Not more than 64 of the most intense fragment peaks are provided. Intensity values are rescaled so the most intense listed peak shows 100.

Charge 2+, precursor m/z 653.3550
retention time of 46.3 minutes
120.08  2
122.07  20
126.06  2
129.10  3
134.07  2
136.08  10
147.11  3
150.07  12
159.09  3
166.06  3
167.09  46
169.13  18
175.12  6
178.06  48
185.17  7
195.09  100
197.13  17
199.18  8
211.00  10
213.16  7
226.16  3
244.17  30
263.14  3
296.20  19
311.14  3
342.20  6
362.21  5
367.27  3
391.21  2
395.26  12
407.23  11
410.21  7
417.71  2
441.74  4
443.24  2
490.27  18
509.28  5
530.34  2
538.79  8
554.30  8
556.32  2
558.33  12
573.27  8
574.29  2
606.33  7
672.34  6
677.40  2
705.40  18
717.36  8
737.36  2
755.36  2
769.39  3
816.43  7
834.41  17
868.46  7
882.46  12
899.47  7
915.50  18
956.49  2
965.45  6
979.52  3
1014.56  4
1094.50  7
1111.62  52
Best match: GHPVVVYFYPK
Conf.: almost certain
Mods: none
Calculated monoisotopic mass: 1304.6917 Da
Explained intensity: 65%
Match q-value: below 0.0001
Protein: thioredoxin-dependent peroxiredoxin (bcp, Q57DI7)
Position in protein: 29-39
Protein's organism: Brucella abortus
Neutral mass: 1304.695 Da
Residues whose order the peaks leave open: G1-H2
Peak annotations: y1 at 147.11 | y2 at 244.17 | y3 at 407.23 | y4 at 554.30 | y5 at 717.36 | y6 at 816.43 | y7 at 915.50 | y8 at 1014.56 | y9 at 1111.62 | y9^2 at 556.32 | b2 at 195.09 | b4 at 391.21 | b5 at 490.27 | b8 at 899.47 | y1-H2O at 129.10 | y2-H2O at 226.16 | a2 at 167.09 | internal PV-CO at 169.13 | internal PV at 197.13 | internal VY at 263.14 | internal PVV at 296.20 | internal YF at 311.14 | internal VVY at 362.21 | internal PVVV at 395.26 | internal VYF at 410.21 | internal PVVVY at 558.33 | internal VYFY at 573.27 | internal PVVVYF at 705.40 | immonium F at 120.08 | immonium Y at 136.08

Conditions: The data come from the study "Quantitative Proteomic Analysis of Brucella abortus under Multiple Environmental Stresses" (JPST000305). The origin of the sample is Brucella abortus. Experimental condition: strain: 104-M; material: cells. Cleaved with trypsin. Instrument: Q Exactive.